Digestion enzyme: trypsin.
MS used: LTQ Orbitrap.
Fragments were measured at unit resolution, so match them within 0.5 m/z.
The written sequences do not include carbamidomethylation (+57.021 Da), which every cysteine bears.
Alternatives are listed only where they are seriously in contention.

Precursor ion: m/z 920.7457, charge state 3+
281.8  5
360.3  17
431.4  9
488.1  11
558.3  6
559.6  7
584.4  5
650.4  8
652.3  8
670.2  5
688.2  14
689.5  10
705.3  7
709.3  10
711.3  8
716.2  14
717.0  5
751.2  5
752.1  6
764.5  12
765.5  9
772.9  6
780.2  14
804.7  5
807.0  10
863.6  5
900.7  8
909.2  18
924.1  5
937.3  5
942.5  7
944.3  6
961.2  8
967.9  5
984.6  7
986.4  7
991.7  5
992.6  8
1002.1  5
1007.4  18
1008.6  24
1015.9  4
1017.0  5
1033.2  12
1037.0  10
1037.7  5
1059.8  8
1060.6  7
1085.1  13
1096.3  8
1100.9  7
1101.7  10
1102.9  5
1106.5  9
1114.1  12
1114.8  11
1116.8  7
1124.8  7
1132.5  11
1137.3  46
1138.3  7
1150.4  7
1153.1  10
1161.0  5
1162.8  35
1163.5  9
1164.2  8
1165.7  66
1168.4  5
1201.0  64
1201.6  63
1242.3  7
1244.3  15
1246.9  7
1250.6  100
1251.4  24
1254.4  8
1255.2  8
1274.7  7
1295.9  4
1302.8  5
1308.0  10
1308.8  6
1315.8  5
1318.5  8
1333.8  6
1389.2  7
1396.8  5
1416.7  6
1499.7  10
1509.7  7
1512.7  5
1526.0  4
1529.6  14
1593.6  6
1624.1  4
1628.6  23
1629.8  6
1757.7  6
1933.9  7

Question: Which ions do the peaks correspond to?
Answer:
m/z 360.3: y3+
m/z 488.1: y5+
m/z 688.2: y7+
m/z 1132.5: y11+
m/z 1007.4: b9+
m/z 1106.5: b10+
m/z 1529.6: b13+
m/z 1628.6: b14+
m/z 1757.7: b15+
m/z 1037.0: b18++
m/z 1101.7: b19++
m/z 1137.3: b20++
m/z 1165.7: b21++
m/z 1201.0: b22++
m/z 1250.6: b23++
m/z 1308.0: b24++
m/z 986.4: y10-NH3+
m/z 1008.6: b10-H3PO4+
m/z 1318.5: b12-H3PO4+
m/z 716.2: b13-H3PO4++
m/z 992.6: b17-H2O++
m/z 1629.8: b14+ isotope

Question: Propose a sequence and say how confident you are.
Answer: LNIGGT(ph)EIEVET(ph)LVEDEAEAGAVNK (very high)

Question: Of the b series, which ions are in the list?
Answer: b9, b10, b13, b14, b15, b18, b19, b20, b21, b22, b23 and b24.

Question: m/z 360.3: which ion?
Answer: For m/z 360.3, the assignment is y3+: the last 3 residues (VNK), charge 1+.

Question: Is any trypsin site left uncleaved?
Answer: No.